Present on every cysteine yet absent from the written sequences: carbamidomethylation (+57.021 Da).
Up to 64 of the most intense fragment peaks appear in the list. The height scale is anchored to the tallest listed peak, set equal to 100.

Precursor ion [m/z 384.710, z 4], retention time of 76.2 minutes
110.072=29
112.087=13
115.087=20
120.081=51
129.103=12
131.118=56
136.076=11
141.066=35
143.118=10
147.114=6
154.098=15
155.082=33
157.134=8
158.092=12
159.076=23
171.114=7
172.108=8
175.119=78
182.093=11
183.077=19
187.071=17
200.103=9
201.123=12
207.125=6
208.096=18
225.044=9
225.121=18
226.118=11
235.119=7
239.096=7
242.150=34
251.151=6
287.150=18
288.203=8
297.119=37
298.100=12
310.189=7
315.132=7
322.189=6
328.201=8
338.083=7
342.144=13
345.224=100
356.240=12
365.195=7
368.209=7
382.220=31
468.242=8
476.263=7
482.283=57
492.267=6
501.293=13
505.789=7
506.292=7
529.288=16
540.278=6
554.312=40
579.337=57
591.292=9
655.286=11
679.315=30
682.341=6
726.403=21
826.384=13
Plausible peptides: {"LQADPQRFPHGIR at M+1": 0.90}
Chemical formula: C68H107N23O18 | Protein's organism: Homo sapiens
Peak annotations: 345.224 y3, 175.119 y1, 579.337 y5, 482.283 y4, 120.081 Imm-F, 554.312 y9^2, 242.150 b2, 382.220 int. PQR, 110.072 Imm-H, 159.076 int. AD-CO, 726.403 y6, 225.121 b2-NH3, 187.071 int. AD, 529.288 int. PQRF, 112.087 Imm-R-NH3, 158.092 y1-NH3, 226.118 int. PQ, 143.118 int. GI-CO, 200.103 int. QA, 288.203 y2, 172.108 int. QA-CO, 328.201 y3-NH3, 506.292 y8^2 iso1, 315.132 int. QAD, 235.119 int. PH, 505.789 y8^2, 171.114 int. GI, 207.125 int. PH-CO

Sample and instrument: The material is from Homo sapiens. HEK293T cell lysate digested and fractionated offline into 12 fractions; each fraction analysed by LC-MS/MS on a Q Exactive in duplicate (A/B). Sample conditions: strain: HEK293T; material: cells; method: Q Exactive, data-dependent MS/MS. The sample was digested using trypsin. Fragmentation | HCD.